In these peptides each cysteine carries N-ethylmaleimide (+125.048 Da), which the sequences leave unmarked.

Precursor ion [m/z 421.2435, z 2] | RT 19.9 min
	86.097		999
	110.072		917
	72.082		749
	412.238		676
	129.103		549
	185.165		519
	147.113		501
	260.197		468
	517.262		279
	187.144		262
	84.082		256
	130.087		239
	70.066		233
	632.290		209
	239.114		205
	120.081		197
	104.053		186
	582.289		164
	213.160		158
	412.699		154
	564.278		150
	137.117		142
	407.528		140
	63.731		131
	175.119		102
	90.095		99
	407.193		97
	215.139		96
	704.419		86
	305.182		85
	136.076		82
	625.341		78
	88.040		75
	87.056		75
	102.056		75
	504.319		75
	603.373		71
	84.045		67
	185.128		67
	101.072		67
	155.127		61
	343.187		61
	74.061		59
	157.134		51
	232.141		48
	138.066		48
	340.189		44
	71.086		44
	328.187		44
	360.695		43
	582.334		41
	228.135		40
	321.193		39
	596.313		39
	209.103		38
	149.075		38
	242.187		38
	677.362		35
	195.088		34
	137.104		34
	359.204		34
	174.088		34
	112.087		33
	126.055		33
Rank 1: HTITQ[Deamidated]IK
Assignment confidence: 95%
Could also be: none in contention
Modifications: deamidation on Q5 | Mass error: +2.3 ppm | Explained intensity: 53% | Cleavages seen: 4 of 6 | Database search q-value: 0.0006 | Protein match: Chaperonin containing TCP1 subunit 6 (CCT6, Q9VXQ5) | Organism: Drosophila melanogaster | Measured neutral mass: 840.472 Da | Residues the ladder does not order: I3-Q5
Peak annotations:
74.061  T immonium
84.082  K-NH3 immonium
86.097  L/I immonium
110.072  H immonium
129.103  y1-H2O
130.087  y1-NH3
147.113  y1
187.144  internal TI-CO
215.139  internal TI
239.114  b2
242.187  y2-H2O
260.197  y2
412.238  precursor-H2O 2+
564.278  b5-H2O
582.289  b5
603.373  y5
677.362  b6-H2O
704.419  y6

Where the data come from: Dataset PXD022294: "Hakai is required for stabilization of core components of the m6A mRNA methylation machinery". The sample comes from Drosophila melanogaster. Experimental condition: strain: S2R+; material: cells; silac mix: Hakai knockdown (heavy) vs lacZ control knockdown (light), forward. Digestion: trypsin. Acquisition details: instrument Q Exactive Plus, fragmentation HCD.